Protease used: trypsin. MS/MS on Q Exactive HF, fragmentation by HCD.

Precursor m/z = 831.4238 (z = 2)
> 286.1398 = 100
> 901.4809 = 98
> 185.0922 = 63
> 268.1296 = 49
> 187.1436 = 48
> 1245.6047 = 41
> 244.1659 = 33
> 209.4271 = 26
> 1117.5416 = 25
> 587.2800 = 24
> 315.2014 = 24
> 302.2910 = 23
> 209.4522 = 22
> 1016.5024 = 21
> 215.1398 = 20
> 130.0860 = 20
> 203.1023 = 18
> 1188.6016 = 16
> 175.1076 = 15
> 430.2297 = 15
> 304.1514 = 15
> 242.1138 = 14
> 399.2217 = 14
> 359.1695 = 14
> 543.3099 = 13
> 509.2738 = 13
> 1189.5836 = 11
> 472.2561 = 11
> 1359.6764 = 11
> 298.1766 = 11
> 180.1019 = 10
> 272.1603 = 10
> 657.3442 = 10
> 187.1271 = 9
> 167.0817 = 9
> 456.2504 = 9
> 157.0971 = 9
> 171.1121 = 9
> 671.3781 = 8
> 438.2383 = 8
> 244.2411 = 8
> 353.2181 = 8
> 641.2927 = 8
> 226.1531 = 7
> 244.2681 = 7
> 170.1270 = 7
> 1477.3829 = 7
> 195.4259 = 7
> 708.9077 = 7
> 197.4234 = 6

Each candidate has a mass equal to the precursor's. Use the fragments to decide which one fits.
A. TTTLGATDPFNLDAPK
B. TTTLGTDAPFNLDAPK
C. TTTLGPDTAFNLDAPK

Best fit: A

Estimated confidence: very high
What each peak is:
  130.09 y_1-NH3+
  171.11 int LG
  175.11 a_2+
  185.09 b_2-H2O+
  187.14 int TL-CO
  203.10 b_2+
  215.14 int TL
  226.15 y_2-H2O+
  244.17 y_2+
  272.16 int TLG
  286.14 b_3-H2O+
  298.18 y_3-NH3+
  304.15 b_3+
  315.20 y_3+
  359.17 int PFN
  399.22 b_4-H2O+
  430.23 y_4+
  456.25 b_5-H2O+
  472.26 int PFNL
  543.31 y_5+
  587.28 int PFNLD
  657.34 y_6+
  901.48 y_8+
  1016.50 y_9+
  1117.54 y_10+
  1188.60 y_11+
  1245.60 y_12+